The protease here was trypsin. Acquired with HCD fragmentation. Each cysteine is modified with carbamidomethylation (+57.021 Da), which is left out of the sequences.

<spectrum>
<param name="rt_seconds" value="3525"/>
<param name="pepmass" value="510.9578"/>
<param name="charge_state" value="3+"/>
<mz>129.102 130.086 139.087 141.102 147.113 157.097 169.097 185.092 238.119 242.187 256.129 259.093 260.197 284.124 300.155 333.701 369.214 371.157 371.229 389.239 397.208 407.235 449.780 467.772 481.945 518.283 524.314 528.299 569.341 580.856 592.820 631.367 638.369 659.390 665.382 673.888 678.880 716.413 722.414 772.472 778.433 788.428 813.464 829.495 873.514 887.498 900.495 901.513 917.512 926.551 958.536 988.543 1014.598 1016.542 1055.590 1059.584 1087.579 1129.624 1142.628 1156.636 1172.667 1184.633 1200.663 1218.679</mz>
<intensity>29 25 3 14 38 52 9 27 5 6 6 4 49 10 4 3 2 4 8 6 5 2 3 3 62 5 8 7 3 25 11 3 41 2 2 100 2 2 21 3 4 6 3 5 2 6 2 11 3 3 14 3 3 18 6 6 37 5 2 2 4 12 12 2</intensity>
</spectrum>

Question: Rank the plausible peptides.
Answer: SPADLIRFIEELK 99%

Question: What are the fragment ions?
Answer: y1-18 = 129.102; y1-17 = 130.086; internal-PA-28 = 141.102; y1 = 147.113; a2 = 157.097; internal-PA = 169.097; b2 = 185.092; b3-18 = 238.119; y2-18 = 242.187; b3 = 256.129; internal-EE = 259.093; y2 = 260.197; internal-PAD = 284.124; internal-ADL = 300.155; b4 = 371.157; y3-18 = 371.229; y3 = 389.239; internal-PADL = 397.208; y7^2 = 467.772; y12^3 = 481.945; y4 = 518.283; y8^2 = 524.314; y9^2 = 580.856; y5 = 631.367; y10^2 = 638.369; y11^2 = 673.888; y12^2 = 722.414; y6 = 778.433; b8 = 900.495; y7-17 = 917.512; b10 = 1142.628